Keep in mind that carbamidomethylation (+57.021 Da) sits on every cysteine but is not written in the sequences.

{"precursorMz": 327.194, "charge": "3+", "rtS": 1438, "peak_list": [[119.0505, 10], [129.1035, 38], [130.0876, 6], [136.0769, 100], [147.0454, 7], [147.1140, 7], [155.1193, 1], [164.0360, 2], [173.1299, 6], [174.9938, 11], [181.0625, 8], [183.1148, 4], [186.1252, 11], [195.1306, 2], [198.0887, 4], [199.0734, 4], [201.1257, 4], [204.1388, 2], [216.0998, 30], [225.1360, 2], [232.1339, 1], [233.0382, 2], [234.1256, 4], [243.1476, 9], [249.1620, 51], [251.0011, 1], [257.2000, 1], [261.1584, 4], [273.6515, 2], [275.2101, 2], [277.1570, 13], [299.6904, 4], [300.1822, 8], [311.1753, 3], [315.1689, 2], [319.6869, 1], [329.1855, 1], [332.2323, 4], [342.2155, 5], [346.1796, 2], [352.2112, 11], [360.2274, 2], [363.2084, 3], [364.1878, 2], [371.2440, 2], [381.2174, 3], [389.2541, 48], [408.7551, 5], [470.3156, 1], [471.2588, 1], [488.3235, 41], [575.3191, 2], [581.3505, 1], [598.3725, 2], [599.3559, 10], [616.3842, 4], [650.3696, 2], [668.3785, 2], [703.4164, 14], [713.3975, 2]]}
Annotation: 147.1140 y1 +K | 275.2101 y2 +K | 332.2323 y3 +G | 389.2541 y4 +G | 195.1306 y4++ | 488.3235 y5 +V | 616.3842 y6 +Q | 703.4164 y7 +S | 352.2112 y7++ | 408.7551 y8++ +L | 277.1570 b2 +YL | 364.1878 b3 +S | 129.1035 y1-H2O | 130.0876 y1-NH3 | 257.2000 y2-H2O | 371.2440 y4-H2O | 599.3559 y6-NH3 | 300.1822 y6-NH3++ | 346.1796 b3-H2O | 249.1620 a2 | 173.1299 internal LS-CO | 183.1148 internal LS-H2O | 186.1252 internal GK | 198.0887 internal SQ-H2O | 201.1257 internal LS | 216.0998 internal SQ | 243.1476 internal GGK | 311.1753 internal LSQ-H2O | 315.1689 internal SQV | 329.1855 internal LSQ | 342.2155 internal VGGK | 136.0769 imm(Y)
Proposed sequence: YLSQVGGKK
Certainty: 0.99
Mods: none
Calculated mass: 978.5498 Da
Backbone bonds with an ion: 8 of 8
Taxon: Homo sapiens
Neutral mass: 978.560 Da

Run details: Source species: Homo sapiens. The experiment used HCD for fragmentation.